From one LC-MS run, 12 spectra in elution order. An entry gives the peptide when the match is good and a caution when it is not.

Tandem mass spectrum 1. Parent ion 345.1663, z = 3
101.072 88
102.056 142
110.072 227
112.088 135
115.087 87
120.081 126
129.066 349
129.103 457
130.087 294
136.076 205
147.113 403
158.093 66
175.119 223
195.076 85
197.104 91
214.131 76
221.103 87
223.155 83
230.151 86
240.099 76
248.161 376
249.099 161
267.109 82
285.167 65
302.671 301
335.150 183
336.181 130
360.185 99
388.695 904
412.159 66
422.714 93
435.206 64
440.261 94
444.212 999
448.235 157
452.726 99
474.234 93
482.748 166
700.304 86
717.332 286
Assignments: 101.07 [Imm-Q] | 102.06 [a1] | 112.09 [Imm-R-NH3] | 158.09 [y1-NH3] | 175.12 [y1] | 240.10 [b2-H2O] | 302.67 [y4++] | 335.15 [y2] | 360.19 [y5++] | 388.70 [y6++] | 444.21 [y7-NH3++] | 448.24 [y3] | 452.73 [y7++]
Top hit: EQGDRIC(+57.02)R 99%
Chemical formula: C39H68N16O15S | Precursor error: -0.0 ppm | Matched intensity: 44%

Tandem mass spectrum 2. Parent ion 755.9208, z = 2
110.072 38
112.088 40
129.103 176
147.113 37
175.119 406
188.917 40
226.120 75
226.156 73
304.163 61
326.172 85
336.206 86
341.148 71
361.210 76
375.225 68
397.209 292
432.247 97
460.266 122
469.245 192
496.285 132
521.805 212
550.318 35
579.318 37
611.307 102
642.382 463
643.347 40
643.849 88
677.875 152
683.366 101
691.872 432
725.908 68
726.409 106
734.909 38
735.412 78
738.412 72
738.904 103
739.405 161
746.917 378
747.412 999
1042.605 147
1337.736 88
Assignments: 112.09 [Imm-R-NH3] | 175.12 [y1] | 226.12 [internal PQ] | 226.16 [b2] | 304.16 [y2] | 336.21 [b3-H2O] | 341.15 [internal PQD] | 460.27 [y3] | 469.25 [b4] | 521.81 [y8++] | 579.32 [y9++] | 643.35 [y10++] | 683.37 [y11-NH3++] | 691.87 [y11++] | 746.92 [p-H2O++] | 747.41 [p-NH3++] | 1042.61 [y8]
Top hit: KPQDQLVIERER 99%
Chemical formula: C64H111N21O21 | Precursor error: +0.5 ppm | Matched intensity: 57%

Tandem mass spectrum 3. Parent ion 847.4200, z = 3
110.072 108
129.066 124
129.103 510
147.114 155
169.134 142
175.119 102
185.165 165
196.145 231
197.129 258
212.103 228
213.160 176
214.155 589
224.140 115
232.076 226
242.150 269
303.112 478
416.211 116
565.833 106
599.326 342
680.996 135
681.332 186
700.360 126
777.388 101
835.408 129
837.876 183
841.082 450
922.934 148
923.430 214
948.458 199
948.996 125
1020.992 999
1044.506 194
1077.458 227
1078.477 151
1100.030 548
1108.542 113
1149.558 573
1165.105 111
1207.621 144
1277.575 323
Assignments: 110.07 [Imm-H] | 169.13 [internal PV-CO] | 175.12 [y1] | 185.17 [internal IV-CO] | 197.13 [internal PV] | 213.16 [internal IV] | 214.16 [a2] | 224.14 [b2-H2O] | 242.15 [b2] | 599.33 [y10++] | 700.36 [y12++] | 841.08 [p-H2O+++] | 922.93 [y16++] | 923.43 [y16++ iso1] | 1020.99 [y18++] | 1100.03 [y20++] | 1149.56 [y21++]
Top hit: QIVGTPVNSEDSDTRQTSHLQAR isolated at M+1 90%
Chemical formula: C103H171N35O40 | Matched intensity: 54%

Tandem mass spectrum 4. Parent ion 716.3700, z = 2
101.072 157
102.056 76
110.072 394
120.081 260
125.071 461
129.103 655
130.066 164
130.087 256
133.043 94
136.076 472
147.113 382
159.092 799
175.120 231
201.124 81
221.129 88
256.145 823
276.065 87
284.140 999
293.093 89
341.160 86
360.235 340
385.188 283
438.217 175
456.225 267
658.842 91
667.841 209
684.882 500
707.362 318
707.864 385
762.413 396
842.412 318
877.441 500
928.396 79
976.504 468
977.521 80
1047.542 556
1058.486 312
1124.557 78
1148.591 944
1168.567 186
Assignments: 129.10 [y1-H2O] | 130.09 [y1-NH3] | 147.11 [y1] | 159.09 [Imm-W] | 256.15 [a2] | 284.14 [b2] | 360.24 [y3] | 385.19 [b3] | 438.22 [b4-H2O] | 456.23 [b4] | 667.84 [y12++] | 707.36 [p-H2O++] | 707.86 [p-H2O++ iso1] | 762.41 [y7] | 877.44 [y8] | 976.50 [y9] | 1047.54 [y10] | 1148.59 [y11]
Top hit: PWTAVDTSVDGRK 90%
Chemical formula: C62H98N18O21 | Precursor error: +7.0 ppm | Matched intensity: 67%

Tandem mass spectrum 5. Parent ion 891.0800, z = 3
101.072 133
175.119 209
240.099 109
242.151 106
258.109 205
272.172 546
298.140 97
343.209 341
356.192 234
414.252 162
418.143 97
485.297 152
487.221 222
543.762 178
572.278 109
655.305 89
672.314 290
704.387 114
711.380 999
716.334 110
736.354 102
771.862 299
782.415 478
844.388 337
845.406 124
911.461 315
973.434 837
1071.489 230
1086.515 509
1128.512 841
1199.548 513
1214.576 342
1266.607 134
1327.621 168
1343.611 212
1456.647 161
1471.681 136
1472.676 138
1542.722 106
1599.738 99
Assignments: 101.07 [Imm-Q] | 175.12 [y1] | 240.10 [internal QE-H2O] | 242.15 [internal LQ] | 258.11 [internal QE] | 272.17 [y2] | 298.14 [internal EAP] | 343.21 [y3] | 356.19 [y7++] | 487.22 [b11++] | 543.76 [b12++] | 572.28 [b6] | 655.31 [y13-H2O++] | 672.31 [b14++] | 711.38 [y7] | 716.33 [b8] | 771.86 [b16++] | 782.42 [y8] | 844.39 [b10] | 911.46 [y9] | 973.43 [b11] | 1071.49 [y10] | 1086.52 [b12] | 1128.51 [y11] | 1199.55 [y12] | 1214.58 [b13] | 1343.61 [b14] | 1456.65 [y14] | 1471.68 [b15] | 1472.68 [b15 iso1] | 1542.72 [b16] | 1599.74 [b17]
Top hit: RGEAASGSGAELQEQAGC(+57.02)EAPEAAAPR isolated at M+1 90%
Chemical formula: C106H172N36O43S | Matched intensity: 90%

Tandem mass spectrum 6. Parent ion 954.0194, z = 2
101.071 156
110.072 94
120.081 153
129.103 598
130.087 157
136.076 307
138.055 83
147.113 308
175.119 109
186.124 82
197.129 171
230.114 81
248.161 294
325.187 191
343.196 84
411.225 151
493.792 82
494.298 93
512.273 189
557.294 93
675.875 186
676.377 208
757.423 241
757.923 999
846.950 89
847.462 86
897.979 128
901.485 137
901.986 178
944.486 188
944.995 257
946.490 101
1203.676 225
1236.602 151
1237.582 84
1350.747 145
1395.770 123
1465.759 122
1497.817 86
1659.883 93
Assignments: 101.07 [Imm-Q] | 120.08 [Imm-F] | 129.10 [y1-H2O] | 130.09 [y1-NH3] | 136.08 [Imm-Y] | 147.11 [y1] | 197.13 [b2-H2O] | 230.11 [internal TQ] | 248.16 [y2] | 325.19 [b3-H2O] | 343.20 [b3] | 411.23 [y3] | 512.27 [y4] | 557.29 [b5] | 675.88 [y11++] | 676.38 [y11++ iso1] | 846.95 [y14++] | 1203.68 [y10] | 1350.75 [y11] | 1395.77 [b12] | 1465.76 [y12] | 1659.88 [b14]
Top hit: ITQVDFPPREIVTYTK 99%
Chemical formula: C88H139N21O26 | Precursor error: +2.2 ppm | Matched intensity: 56%

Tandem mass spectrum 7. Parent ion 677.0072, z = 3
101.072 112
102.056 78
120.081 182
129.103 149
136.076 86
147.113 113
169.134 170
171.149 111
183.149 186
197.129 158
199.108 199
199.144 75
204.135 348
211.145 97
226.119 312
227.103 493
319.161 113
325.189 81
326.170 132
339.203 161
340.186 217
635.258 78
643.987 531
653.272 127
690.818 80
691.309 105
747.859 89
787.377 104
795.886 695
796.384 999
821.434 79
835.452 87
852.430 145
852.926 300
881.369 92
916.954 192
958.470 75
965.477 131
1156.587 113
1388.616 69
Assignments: 101.07 [Imm-Q] | 120.08 [Imm-F] | 129.10 [y1-H2O] | 147.11 [y1] | 169.13 [a2] | 183.15 [internal LP-CO] | 197.13 [b2] | 204.14 [y2] | 211.15 [internal LP] | 226.12 [internal PQ] | 319.16 [y3] | 325.19 [b3] | 339.20 [internal PQL] | 643.99 [y16+++] | 691.31 [y11++] | 747.86 [y12++] | 787.38 [y13-H2O++] | 796.38 [y13++] | 852.93 [y14++] | 916.95 [y15++] | 965.48 [y16++]
Top hit: VPQLPITNFNRDWQ(+0.98)DGK 35%; VPQLPITN(+0.98)FNRDWQDGK 35%; VPQLPITNFN(+0.98)RDWQDGK 25%
Localization is not certain.

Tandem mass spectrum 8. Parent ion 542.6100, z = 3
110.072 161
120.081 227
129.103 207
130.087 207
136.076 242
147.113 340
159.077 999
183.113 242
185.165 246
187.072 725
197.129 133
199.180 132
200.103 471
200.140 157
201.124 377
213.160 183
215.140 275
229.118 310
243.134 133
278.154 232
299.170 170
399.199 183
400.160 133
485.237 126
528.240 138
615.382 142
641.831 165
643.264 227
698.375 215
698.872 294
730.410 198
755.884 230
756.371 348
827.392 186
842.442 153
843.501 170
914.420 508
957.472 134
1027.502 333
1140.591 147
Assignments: 110.07 [Imm-H] | 129.10 [y1-H2O] | 130.09 [y1-NH3] | 147.11 [y1] | 159.08 [a2] | 183.11 [internal LS-H2O] | 185.17 [internal VI-CO] | 187.07 [b2] | 200.10 [y3++] | 201.12 [internal LS] | 213.16 [internal VI] | 229.12 [internal ID] | 299.17 [internal AQV] | 399.20 [y3] | 485.24 [b5] | 528.24 [y4] | 643.26 [y5] | 827.39 [y7] | 914.42 [y8] | 1027.50 [y9] | 1140.59 [y10]
Top hit: DAAQVILSAIDEHDK isolated at M+1 90%
Chemical formula: C69H113N19O26 | Matched intensity: 64%

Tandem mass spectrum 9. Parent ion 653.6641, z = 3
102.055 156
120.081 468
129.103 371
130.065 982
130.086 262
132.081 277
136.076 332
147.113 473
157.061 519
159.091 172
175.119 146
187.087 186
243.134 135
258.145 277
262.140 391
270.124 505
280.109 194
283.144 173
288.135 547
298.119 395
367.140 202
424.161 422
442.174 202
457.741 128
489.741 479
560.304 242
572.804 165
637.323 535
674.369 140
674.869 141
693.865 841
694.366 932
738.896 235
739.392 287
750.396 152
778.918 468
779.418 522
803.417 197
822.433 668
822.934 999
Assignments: 102.06 [a1] | 129.10 [y1-H2O] | 130.09 [y1-NH3] | 147.11 [y1] | 159.09 [Imm-W] | 258.15 [internal SGL] | 262.14 [y2] | 288.14 [a2] | 298.12 [b2-H2O] | 442.17 [b4-H2O] | 560.30 [y5] | 572.80 [y10++] | 637.32 [y11++] | 693.87 [y12++] | 694.37 [y12++ iso1] | 778.92 [y14++] | 779.42 [y14++ iso1] | 822.43 [y15++] | 822.93 [y15++ iso1]
Top hit: EWSGLLEELARN(+0.98)GQIDK 98%
Chemical formula: C85H135N23O30 | Precursor error: -2.1 ppm | Matched intensity: 58%

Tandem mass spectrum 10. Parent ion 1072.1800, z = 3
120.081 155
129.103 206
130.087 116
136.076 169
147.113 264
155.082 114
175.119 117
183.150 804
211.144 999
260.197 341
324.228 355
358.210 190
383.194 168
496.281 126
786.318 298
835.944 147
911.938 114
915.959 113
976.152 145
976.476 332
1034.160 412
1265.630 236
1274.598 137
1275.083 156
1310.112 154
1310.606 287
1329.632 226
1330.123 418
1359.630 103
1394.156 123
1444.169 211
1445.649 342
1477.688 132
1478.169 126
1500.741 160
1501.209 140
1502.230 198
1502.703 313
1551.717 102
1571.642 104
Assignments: 120.08 [Imm-F] | 129.10 [y1-H2O] | 130.09 [y1-NH3] | 136.08 [Imm-Y] | 147.11 [y1] | 183.15 [a2] | 211.14 [b2] | 260.20 [y2] | 324.23 [b3] | 383.19 [internal PIGD] | 496.28 [b5] | 911.94 [y15++] | 1034.16 [y27+++] | 1274.60 [y21++] | 1310.11 [y22++] | 1310.61 [y22++ iso1] | 1359.63 [y23++] | 1445.65 [y25++] | 1477.69 [b26++] | 1502.23 [y26++] | 1551.72 [y13]
Top hit: LPIGDVATQYFADRDMFC(+57.02)AGRVPEEDLK isolated at M+1 85%; another sequence or form 15%
Chemical formula: C141H217N37O45S2 | Matched intensity: 61%

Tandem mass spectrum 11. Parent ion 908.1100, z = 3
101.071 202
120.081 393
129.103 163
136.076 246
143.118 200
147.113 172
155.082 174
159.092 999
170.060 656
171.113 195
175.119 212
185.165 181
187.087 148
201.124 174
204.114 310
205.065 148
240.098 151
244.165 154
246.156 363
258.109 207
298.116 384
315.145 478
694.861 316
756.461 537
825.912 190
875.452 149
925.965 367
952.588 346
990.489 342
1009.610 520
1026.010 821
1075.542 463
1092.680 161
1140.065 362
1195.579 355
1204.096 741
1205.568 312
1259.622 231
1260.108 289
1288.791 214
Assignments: 101.07 [Imm-Q] | 120.08 [Imm-F] | 143.12 [internal VA-CO] | 159.09 [Imm-W] | 171.11 [internal VA] | 175.12 [y1] | 201.12 [internal TV] | 240.10 [internal QE-H2O] | 246.16 [y2] | 258.11 [internal QE] | 298.12 [b2-NH3] | 315.15 [b2] | 694.86 [y12++] | 825.91 [y14++] | 875.45 [y15++] | 925.97 [y16++] | 990.49 [y17++] | 1026.01 [y18++] | 1075.54 [y19++] | 1140.07 [y20++] | 1195.58 [y21-NH3++] | 1204.10 [y21++] | 1259.62 [y22-NH3++]
Top hit: WQQEVAETVFDTINAETDRLEAR isolated at M+1 90%
Chemical formula: C117H181N33O42 | Matched intensity: 64%

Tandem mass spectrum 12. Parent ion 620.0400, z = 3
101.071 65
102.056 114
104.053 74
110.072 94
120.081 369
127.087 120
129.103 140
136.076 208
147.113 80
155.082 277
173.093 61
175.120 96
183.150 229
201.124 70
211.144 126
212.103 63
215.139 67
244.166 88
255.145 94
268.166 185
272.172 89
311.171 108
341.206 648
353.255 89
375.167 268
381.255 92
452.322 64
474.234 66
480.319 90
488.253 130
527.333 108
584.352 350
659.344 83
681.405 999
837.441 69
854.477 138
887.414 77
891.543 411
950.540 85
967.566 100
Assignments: 127.09 [a2] | 136.08 [Imm-Y] | 155.08 [b2] | 175.12 [y1] | 183.15 [internal PL-CO] | 211.14 [internal PL] | 212.10 [internal PGG] | 255.15 [y2-NH3] | 268.17 [b3] | 272.17 [y2] | 311.17 [internal PGGV] | 341.21 [y7++] | 375.17 [internal PYN] | 452.32 [a5] | 474.23 [internal VPYN] | 480.32 [b5] | 488.25 [internal PYNL] | 527.33 [y5] | 584.35 [y6] | 681.41 [y7] | 854.48 [b8] | 891.54 [y9] | 950.54 [b9-NH3] | 967.57 [b9]
Top hit: GPLIVPYNLPLPGGVVPR 90%
Chemical formula: C89H144N22O21 | Precursor error: +5.7 ppm | Matched intensity: 76%

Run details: Source organism: Homo sapiens. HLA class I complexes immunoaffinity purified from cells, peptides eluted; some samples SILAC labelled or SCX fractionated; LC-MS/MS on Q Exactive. Conditions of this sample: material: cells; extract: HLA class I bound peptides (immunoprecipitation); fraction: SCX fraction 2. The spectra were recorded with HCD fragmentation.